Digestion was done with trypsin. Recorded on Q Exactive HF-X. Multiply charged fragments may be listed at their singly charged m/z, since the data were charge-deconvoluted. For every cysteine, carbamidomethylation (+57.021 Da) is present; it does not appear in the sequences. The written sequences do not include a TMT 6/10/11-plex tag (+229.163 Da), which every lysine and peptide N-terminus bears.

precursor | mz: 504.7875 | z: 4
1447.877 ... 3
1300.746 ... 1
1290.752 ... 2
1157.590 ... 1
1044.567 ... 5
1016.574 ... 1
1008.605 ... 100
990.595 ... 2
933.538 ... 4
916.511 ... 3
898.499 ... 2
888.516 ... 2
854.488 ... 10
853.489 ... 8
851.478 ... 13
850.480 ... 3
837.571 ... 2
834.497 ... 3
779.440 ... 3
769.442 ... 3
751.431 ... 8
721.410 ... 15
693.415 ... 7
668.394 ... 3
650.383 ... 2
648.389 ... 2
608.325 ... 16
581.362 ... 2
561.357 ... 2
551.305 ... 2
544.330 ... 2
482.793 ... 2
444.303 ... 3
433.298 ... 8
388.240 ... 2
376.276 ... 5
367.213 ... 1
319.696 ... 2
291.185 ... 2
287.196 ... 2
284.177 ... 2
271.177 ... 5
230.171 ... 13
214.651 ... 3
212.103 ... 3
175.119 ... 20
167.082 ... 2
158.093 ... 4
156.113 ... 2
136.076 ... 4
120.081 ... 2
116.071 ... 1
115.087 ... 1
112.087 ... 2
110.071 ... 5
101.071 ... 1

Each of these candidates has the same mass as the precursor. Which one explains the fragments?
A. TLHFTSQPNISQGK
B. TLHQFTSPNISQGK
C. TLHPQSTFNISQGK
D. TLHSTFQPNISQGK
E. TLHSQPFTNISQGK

D, i.e. TLHSTFQPNISQGK.

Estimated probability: 99%
Identified fragments:
- intact tag, 230.171
- y2, 433.298
- b5-H2O, 751.431
- y1, 376.276
- imm. H, 110.071
- b7, 1044.567
- b5, 769.442
- b6, 916.511
- b2, 444.303
- b4, 668.394
- y3, 561.357
- y4, 648.389
- y3-NH3, 544.330
- b6-H2O, 898.499
- a6, 888.516
- imm. F, 120.081
- b3^2, 291.185
- b3, 581.362
- b4-H2O, 650.383
- imm. Q, 101.071
- a7, 1016.574